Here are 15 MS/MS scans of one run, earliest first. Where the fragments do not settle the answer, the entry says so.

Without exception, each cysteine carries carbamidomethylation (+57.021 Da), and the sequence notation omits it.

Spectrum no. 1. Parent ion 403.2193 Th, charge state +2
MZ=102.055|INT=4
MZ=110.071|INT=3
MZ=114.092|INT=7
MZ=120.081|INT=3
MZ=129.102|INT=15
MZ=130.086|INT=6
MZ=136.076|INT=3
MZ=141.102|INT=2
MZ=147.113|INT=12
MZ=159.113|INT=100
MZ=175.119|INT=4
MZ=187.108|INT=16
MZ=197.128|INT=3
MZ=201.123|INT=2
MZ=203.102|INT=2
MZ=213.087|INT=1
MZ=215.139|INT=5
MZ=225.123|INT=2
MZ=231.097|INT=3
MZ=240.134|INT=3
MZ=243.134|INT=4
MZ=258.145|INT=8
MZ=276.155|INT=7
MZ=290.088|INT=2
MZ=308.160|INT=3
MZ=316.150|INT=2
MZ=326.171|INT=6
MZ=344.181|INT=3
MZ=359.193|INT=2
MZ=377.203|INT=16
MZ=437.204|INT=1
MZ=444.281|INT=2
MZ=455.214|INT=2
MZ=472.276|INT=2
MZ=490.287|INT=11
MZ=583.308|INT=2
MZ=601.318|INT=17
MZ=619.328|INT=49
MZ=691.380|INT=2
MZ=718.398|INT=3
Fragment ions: imm. E 102.055; y1-H2O 129.102; y1-NH3 130.086; y1 147.113; a2 159.113; b2 187.108; TL-H2O internal 197.128; ET-CO internal 203.102; ET-H2O internal 213.087; TL internal 215.139; ET internal 231.097; b3 316.150; ETL-H2O internal 326.171; ETL internal 344.181; y4-H2O 472.276; y4 490.287; y5-H2O 601.318; y5 619.328; y6 718.398
Peptide: SVEETLK 70%

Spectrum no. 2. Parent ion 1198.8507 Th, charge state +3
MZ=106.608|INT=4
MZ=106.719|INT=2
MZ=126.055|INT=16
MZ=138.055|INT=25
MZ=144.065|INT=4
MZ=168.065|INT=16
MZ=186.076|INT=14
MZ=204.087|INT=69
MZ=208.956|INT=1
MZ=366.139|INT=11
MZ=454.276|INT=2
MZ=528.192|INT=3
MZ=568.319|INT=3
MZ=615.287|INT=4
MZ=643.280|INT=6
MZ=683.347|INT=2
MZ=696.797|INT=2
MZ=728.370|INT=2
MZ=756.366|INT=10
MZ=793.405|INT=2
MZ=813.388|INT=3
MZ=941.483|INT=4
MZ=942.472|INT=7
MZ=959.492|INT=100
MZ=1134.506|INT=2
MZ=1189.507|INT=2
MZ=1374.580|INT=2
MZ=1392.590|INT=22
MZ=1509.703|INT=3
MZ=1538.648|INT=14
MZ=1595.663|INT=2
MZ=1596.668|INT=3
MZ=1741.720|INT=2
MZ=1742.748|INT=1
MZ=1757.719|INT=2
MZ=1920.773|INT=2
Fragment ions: nothing assigned
Peptide: unassigned

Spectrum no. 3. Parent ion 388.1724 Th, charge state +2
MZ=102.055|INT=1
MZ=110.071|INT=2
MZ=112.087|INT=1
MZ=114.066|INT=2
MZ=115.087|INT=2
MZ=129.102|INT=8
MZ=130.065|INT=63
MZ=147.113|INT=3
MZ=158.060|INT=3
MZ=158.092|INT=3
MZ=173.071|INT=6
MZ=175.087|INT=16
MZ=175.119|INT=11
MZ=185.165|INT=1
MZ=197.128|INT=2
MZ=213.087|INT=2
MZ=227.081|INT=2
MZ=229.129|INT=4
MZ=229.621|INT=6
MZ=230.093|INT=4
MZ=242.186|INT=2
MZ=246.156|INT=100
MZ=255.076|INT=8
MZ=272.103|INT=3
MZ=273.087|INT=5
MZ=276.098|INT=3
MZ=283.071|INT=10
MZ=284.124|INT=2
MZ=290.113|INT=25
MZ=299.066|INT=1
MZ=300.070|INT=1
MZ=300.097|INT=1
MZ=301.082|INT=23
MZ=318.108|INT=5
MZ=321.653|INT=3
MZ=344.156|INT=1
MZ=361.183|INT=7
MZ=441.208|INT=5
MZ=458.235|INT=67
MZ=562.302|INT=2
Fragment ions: nothing assigned
Peptide: none found

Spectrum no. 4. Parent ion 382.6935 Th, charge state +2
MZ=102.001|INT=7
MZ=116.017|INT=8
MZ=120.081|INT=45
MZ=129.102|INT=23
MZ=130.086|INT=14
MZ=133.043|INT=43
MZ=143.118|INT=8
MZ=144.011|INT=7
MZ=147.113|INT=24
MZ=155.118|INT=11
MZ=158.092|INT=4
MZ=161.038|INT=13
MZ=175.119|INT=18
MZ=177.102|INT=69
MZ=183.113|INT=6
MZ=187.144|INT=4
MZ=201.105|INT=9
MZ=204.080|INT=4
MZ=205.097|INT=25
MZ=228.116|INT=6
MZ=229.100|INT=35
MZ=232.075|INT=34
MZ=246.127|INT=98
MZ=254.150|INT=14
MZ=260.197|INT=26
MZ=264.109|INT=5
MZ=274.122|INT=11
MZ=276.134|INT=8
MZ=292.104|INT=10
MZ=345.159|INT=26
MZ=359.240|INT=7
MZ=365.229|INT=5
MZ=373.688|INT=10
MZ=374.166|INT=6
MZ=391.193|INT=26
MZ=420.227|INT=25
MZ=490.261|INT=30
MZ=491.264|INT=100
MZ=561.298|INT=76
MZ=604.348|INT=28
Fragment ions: y1-H2O 129.102; y1-NH3 130.086; a1 133.043; y1 147.113; y2 260.197; precursor-H2O++ 373.688; y6 604.348
Peptide: CMAAALK 55%
Another precursor seems to contribute: GFAVSER [z=2] - y1 175.119; b2 205.097; b3 276.134; y3 391.193; y4 490.261; y5 561.298

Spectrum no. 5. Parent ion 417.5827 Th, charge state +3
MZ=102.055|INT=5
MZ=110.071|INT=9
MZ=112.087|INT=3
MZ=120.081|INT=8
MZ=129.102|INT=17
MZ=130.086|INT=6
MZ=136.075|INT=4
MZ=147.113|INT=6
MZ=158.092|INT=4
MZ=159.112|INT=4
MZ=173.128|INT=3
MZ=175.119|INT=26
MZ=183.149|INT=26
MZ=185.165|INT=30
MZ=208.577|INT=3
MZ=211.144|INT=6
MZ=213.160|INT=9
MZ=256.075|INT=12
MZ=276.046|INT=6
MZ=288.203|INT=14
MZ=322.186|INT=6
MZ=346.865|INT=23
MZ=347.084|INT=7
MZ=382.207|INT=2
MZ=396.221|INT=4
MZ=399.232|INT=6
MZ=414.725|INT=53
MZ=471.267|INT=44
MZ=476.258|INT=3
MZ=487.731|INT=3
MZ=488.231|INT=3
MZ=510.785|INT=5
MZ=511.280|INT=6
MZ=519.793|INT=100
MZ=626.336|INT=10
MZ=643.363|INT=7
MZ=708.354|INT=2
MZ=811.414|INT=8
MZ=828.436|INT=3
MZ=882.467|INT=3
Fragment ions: imm. R-NH3 112.087; y1-NH3 158.092; y1 175.119; PI-CO internal 183.149; a2 185.165; PI internal 211.144; b2 213.160; y5++ 322.186; y9+++ 346.865; PIGQ internal 396.221; y7++ 414.725; y8++ 471.267; y9-H2O++ 510.785; y9-NH3++ 511.280; y9++ 519.793; y5-NH3 626.336; y5 643.363; y7-NH3 811.414; y7 828.436
Peptide: IVPIGQPSQRR 95%
Calculated monoisotopic mass: 1249.7255 Da
Cleavages seen: 5 of 10

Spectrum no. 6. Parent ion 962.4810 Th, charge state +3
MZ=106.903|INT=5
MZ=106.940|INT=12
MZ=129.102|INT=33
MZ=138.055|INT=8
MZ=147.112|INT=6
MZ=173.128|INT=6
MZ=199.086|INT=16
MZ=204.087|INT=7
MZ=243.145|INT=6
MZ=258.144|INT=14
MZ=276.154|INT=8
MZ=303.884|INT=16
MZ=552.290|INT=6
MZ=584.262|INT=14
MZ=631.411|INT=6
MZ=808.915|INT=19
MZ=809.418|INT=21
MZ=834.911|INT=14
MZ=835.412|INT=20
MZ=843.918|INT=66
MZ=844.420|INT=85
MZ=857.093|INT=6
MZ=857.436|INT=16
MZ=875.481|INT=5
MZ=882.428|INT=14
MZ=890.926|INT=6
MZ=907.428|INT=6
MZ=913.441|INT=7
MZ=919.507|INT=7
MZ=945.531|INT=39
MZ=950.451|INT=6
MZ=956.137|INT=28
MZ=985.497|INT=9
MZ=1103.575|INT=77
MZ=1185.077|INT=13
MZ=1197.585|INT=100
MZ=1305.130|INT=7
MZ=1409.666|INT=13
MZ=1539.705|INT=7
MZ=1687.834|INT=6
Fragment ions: nothing assigned
Peptide: unassigned

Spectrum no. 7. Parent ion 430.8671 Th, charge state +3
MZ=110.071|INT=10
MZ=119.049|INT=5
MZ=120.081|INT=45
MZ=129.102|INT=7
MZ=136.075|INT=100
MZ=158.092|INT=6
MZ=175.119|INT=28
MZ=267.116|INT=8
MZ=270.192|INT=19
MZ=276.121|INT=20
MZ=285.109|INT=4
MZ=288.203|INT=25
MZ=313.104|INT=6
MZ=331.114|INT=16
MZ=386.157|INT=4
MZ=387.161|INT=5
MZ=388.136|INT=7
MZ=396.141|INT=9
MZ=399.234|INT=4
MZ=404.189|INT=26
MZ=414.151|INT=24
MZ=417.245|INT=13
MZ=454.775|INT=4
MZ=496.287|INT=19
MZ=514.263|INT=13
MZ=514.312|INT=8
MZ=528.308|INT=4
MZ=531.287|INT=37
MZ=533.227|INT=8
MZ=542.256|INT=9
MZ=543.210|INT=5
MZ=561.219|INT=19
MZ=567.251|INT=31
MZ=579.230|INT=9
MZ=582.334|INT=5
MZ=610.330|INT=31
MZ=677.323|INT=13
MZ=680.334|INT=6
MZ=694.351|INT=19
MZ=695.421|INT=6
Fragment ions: nothing assigned
Peptide: none found
Part of the spectrum fits: RLPENLYNDR [z=3] - y1 175.119; b2 270.192; y3 404.189; b4 496.287; y4 567.251; b5 610.330; y5 680.334

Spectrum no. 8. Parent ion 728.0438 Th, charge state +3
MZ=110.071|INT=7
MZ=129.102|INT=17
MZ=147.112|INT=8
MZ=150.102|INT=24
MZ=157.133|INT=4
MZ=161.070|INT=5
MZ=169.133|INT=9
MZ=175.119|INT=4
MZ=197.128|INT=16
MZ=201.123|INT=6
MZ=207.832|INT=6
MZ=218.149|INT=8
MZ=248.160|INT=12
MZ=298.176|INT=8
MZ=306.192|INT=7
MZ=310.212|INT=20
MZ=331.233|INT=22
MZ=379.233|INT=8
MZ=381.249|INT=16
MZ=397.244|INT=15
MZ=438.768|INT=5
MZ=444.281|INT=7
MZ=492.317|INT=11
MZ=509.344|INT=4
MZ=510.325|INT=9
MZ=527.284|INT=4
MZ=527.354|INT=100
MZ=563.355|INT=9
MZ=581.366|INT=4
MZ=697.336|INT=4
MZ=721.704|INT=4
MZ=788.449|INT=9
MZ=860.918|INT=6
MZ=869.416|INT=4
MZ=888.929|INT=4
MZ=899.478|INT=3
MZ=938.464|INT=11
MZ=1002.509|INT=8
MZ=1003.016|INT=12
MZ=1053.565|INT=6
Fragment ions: nothing assigned
Peptide: not identified

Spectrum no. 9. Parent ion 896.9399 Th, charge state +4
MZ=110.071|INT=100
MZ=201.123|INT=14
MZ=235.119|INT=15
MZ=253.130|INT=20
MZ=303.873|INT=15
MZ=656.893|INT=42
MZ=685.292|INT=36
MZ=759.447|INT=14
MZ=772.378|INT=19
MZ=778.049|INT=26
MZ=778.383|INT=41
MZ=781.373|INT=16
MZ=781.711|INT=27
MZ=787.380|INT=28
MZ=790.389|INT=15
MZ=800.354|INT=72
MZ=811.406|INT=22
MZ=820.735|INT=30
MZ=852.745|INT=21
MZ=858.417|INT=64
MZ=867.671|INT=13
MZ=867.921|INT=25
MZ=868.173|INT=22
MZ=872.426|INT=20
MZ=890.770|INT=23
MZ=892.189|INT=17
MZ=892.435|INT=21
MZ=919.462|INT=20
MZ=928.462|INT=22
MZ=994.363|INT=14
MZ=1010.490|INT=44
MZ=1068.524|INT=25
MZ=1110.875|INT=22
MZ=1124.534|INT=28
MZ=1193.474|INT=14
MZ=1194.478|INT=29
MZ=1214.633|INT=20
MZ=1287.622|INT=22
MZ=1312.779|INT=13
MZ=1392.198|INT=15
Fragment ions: nothing assigned
Peptide: no reliable match

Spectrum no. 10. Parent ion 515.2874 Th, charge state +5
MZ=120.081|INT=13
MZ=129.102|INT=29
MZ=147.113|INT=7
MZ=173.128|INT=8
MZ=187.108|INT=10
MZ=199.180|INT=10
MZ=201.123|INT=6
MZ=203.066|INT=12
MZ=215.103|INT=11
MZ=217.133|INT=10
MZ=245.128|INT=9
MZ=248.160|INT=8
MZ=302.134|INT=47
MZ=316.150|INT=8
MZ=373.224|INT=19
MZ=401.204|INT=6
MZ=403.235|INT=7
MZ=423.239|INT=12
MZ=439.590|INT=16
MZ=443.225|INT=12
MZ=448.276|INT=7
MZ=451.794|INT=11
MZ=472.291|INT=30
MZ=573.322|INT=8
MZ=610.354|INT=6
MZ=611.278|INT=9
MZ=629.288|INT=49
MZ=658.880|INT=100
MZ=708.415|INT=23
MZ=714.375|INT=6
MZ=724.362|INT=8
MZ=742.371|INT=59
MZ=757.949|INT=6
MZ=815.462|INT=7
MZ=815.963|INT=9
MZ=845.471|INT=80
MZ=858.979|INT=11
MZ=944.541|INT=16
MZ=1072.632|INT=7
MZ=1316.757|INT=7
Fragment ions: nothing assigned
Peptide: no peptide assigned

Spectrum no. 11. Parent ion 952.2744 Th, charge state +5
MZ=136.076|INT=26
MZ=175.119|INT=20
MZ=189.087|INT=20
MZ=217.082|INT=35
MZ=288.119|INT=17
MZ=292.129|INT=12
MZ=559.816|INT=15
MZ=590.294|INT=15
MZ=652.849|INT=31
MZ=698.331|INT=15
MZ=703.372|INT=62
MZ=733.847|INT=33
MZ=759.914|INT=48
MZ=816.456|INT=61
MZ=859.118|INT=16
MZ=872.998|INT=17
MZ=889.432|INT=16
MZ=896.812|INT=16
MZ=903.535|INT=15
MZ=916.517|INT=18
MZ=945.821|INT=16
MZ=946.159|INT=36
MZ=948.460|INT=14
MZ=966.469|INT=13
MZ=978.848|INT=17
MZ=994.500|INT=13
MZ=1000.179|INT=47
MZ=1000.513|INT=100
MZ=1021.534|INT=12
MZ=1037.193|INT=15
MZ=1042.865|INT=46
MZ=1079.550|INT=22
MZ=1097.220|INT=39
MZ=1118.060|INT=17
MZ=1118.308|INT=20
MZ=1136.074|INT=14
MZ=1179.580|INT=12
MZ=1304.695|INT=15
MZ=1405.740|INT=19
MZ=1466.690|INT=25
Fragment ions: nothing assigned
Peptide: unknown

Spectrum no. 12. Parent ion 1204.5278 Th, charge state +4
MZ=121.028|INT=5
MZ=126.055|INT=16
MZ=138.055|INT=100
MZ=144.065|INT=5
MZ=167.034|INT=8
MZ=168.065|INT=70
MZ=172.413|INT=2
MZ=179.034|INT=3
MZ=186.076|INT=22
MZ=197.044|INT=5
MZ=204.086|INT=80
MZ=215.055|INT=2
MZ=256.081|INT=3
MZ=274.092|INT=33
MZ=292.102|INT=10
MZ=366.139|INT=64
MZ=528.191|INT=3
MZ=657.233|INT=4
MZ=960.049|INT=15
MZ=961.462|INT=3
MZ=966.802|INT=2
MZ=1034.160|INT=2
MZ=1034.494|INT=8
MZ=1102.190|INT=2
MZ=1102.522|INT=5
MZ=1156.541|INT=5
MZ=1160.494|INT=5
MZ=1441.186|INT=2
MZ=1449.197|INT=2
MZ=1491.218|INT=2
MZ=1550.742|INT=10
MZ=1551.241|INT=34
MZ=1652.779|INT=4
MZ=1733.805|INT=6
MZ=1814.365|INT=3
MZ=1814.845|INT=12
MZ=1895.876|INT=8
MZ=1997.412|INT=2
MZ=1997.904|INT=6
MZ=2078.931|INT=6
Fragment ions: nothing assigned
Peptide: unidentified

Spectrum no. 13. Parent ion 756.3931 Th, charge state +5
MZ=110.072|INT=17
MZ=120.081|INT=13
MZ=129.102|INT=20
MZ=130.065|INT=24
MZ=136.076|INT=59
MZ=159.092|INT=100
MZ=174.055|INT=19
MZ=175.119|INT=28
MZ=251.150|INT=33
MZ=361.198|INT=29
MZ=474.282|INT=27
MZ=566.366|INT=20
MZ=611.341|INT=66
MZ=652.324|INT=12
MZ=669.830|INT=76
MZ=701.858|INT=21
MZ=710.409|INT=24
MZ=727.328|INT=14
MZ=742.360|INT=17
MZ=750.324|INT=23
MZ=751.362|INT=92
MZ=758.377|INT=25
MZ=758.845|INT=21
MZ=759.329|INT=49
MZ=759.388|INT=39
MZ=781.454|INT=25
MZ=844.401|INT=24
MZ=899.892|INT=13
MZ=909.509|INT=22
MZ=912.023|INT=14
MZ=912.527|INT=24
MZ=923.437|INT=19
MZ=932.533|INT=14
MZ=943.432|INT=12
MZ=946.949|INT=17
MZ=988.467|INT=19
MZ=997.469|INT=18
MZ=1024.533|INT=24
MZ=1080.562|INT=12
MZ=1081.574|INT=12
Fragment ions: nothing assigned
Peptide: not identified

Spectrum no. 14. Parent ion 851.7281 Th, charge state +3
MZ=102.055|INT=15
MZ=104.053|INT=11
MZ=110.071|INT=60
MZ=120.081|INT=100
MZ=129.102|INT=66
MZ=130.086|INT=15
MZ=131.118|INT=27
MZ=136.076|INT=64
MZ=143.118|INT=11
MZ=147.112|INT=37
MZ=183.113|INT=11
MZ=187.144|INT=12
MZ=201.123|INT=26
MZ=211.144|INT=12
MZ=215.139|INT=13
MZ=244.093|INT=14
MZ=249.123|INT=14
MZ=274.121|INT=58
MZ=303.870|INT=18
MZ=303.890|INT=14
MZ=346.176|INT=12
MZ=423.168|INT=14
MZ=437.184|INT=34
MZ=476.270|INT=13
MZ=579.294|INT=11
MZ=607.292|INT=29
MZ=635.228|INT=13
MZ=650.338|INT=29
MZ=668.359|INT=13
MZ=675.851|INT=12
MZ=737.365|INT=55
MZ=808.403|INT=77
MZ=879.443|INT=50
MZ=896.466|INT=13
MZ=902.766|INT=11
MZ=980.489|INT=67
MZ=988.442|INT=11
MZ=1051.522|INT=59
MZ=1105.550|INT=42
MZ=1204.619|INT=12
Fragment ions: nothing assigned
Peptide: unassigned

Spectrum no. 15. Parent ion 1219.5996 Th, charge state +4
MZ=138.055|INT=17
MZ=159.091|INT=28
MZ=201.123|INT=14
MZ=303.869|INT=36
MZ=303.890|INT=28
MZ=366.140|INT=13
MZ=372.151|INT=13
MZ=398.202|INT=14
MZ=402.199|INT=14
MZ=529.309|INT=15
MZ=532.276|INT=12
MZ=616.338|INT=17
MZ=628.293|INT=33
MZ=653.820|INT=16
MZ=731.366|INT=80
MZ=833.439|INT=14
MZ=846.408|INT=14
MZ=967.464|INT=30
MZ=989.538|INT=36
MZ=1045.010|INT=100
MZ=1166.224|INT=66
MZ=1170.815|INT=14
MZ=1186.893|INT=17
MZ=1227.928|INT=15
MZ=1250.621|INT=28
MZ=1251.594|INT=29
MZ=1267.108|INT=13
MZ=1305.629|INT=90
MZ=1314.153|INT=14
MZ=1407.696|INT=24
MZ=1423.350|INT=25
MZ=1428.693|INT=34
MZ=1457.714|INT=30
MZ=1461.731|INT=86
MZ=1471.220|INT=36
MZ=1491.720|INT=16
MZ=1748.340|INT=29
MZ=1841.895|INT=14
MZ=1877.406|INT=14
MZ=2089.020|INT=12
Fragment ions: nothing assigned
Peptide: no confident match

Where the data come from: The sample under study is from Homo sapiens. Peptides were produced with trypsin as the protease. Mass spectrometer: Q Exactive. Fragmentation method: HCD.